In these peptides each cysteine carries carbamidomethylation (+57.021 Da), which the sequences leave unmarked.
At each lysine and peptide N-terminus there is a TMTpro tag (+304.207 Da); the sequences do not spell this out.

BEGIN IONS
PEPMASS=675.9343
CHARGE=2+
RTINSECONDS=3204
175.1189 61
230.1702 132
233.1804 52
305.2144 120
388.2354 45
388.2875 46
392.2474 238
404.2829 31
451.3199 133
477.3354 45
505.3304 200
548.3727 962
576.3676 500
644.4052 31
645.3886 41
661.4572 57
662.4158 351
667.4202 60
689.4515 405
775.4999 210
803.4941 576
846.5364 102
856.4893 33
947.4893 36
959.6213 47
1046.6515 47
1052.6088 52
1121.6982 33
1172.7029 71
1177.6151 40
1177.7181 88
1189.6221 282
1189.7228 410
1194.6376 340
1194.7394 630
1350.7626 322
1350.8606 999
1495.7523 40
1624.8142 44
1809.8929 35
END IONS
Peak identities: 451.3199 [y1], 548.3727 [y2], 662.4158 [y3], 775.4999 [y4], 846.5364 [y5], 959.6213 [y6], 392.2474 [b1], 505.3304 [b2], 576.3676 [b3], 689.4515 [b4], 803.4941 [b5], 644.4052 [y3-H2O], 645.3886 [y3-NH3], 477.3354 [a2], 661.4572 [a4], 667.4202 [prec-NH3++], 1350.8606 [prec], 305.2144 [tag ion]
Peptide candidates: {"SLAINPK": 0.99}
Elemental formula: C49[13C]14H109N11[15N]4O16
Error: +0.9 ppm
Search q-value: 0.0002
Neutral mass: 1349.854 Da

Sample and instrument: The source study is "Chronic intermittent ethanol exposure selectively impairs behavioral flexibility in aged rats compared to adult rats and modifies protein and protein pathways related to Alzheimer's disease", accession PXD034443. The material is from Rattus norvegicus. Experimental condition: material: hippocampus; time: young adult (8 weeks old at start); tmt mix: ethanol gavage and water gavage rats; fraction: 14. Digestion was done with trypsin. MS/MS acquired on Q Exactive HF.